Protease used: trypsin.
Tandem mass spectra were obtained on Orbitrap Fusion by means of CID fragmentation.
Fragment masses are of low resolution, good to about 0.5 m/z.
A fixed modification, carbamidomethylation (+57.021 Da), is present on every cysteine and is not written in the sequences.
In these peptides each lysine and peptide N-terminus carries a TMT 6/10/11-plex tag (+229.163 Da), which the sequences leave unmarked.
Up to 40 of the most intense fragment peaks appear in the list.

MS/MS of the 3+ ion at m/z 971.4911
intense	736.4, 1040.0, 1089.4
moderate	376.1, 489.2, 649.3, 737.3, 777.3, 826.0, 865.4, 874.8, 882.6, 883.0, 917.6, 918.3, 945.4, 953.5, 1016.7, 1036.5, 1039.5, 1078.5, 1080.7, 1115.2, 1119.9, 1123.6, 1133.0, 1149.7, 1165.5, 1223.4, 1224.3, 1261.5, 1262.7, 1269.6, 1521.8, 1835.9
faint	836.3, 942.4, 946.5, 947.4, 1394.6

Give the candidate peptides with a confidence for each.
STPDFSTAENNQELANEVSCLK
Est. probability: 0.99

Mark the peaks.
| m/z | ion |
|---|---|
| 376.1 | y1 |
| 489.2 | y2 |
| 649.3 | y3 |
| 736.4 | y4 |
| 777.3 | b5 |
| 826.0 | b13++ |
| 836.3 | a6 |
| 865.4 | y13-H2O++ |
| 874.8 | y13++ |
| 882.6 | b14++ |
| 918.3 | b15++ |
| 947.4 | b7-H2O or y6-NH3 |
| 1036.5 | b8 |
| 1040.0 | b17++ |
| 1078.5 | y7 |
| 1089.4 | b18++ |
| 1123.6 | b19-H2O++ |
| 1149.7 | y8 |
| 1165.5 | b9 |
| 1261.5 | b10-H2O |
| 1269.6 | b21++ |
| 1521.8 | b12 |

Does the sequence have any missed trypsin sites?
Missed sites: 0.

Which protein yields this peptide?
Uncharacterized protein YecF (yecF, P0AD07), residues 2 to 23.

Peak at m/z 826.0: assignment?
The signal at m/z 826.0 is annotated b13++: the first 13 residues (STPDFSTAENNQE), charge 2+.